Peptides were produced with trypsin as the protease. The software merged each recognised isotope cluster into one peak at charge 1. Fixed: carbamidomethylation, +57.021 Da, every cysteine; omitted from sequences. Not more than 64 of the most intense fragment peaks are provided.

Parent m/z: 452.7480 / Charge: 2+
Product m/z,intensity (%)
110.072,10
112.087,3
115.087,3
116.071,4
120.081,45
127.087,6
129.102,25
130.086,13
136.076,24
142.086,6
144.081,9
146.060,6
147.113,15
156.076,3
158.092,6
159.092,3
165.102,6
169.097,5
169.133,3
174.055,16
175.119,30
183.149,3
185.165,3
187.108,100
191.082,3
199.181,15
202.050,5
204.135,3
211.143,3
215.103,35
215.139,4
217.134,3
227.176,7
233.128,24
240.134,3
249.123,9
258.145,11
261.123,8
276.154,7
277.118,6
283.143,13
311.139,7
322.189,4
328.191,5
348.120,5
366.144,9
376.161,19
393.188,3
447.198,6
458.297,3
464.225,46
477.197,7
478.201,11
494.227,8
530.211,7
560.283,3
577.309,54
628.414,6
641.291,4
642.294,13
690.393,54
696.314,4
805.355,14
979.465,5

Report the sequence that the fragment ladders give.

From precursor m/z 452.7480 and charge 2+, the neutral mass comes to 903.481 Da.

y ladder as read from the C-terminus, with water plus a proton (19.018) as the base:
y1 175.119: +156.101 = R
y ion 393.188: +218.069 = a gap consistent with A + M(+15.99), or M + S
y ion 464.225: +71.037 = A
y ion 577.309: +113.084 = L/I
y ion 690.393: +113.084 = L/I
What is left from the last y ion to MH+: 214.10 = a gap consistent with D + V

Result: {214.10}LLA{218.069}R, incomplete where a mass is shown. Any L could be I.

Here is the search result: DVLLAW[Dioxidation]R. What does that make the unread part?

- DV: calculated 214.095, observed 214.10
- W[Dioxidation]: calculated 218.069, observed 218.069
Calculated mass 903.481 Da; observed 903.481 Da.

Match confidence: good, 90%
Fragment matches: imm(R-NH3) 112.087, y1-NH3+ 158.092, imm(W) 159.092, y1+ 175.119, a2+ 187.108, internal LL-CO 199.181, b2+ 215.103, internal LL 227.176, y2-NH3+ 376.161, y2+ 393.188, y3-NH3+ 447.198, y3+ 464.225, y4-NH3+ 560.283, y4+ 577.309, y5+ 690.393